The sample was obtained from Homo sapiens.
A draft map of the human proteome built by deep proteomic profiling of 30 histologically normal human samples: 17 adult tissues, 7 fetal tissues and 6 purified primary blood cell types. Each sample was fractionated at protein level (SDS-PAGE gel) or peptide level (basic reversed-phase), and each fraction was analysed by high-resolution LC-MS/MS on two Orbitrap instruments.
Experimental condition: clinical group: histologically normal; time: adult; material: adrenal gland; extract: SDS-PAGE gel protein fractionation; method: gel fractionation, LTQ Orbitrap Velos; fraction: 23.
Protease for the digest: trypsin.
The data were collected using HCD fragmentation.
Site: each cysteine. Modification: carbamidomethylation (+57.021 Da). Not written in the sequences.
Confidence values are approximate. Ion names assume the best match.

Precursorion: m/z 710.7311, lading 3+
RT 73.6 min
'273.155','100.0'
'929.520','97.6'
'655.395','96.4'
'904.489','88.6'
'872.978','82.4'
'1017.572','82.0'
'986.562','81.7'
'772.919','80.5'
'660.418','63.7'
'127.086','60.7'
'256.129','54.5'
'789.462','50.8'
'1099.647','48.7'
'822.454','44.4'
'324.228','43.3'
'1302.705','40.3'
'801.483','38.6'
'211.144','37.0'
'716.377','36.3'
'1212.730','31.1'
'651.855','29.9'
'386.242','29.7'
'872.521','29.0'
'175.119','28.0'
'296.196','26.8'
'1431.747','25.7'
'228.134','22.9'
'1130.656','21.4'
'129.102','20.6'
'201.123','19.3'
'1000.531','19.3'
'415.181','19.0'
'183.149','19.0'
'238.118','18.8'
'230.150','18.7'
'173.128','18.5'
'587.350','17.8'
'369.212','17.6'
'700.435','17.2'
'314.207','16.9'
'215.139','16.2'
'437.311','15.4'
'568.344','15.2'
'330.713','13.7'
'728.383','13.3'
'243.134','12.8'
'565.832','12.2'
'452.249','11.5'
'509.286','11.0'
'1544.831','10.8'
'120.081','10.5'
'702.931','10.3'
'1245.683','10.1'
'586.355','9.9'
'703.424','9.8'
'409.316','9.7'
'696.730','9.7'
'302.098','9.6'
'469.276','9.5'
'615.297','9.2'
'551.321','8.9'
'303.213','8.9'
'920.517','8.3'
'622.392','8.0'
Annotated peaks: [(175.119, "y(1)"), (303.213, "y(2)"), (660.418, "y(5)"), (330.713, "y(5)++"), (789.462, "y(6)"), (904.489, "y(7)"), (1017.572, "y(8)"), (509.286, "y(8)++"), (1130.656, "y(9)"), (565.832, "y(9)++"), (1245.683, "y(10)"), (1302.705, "y(11)"), (651.855, "y(11)++"), (1431.747, "y(12)"), (716.377, "y(12)++"), (1544.831, "y(13)"), (772.919, "y(13)++"), (822.454, "y(14)++"), (872.978, "y(15)++"), (929.520, "y(16)++"), (273.155, "b(2)"), (386.242, "b(3)"), (586.355, "b(5)"), (1000.531, "b(9)"), (920.517, "y(16)-H2O++"), (256.129, "b(2)-NH3"), (369.212, "b(3)-NH3"), (469.276, "b(4)-H2O"), (568.344, "b(5)-H2O"), (173.128, "TV-CO internal"), (201.123, "TV internal"), (215.139, "LT internal"), (243.134, "LE internal"), (296.196, "LTV-H2O internal"), (302.098, "EGD internal"), (314.207, "LTV internal"), (415.181, "LEGD internal"), (120.081, "F immonium")]
Top hit: [Carbamyl]-TKLTVLEGDILDEPFLKR 0.99
Modifications: carbamylation on the N-terminus | Explained intensity: 64% | Bond coverage: 14 of 17 | Measured neutral mass: 2129.171 Da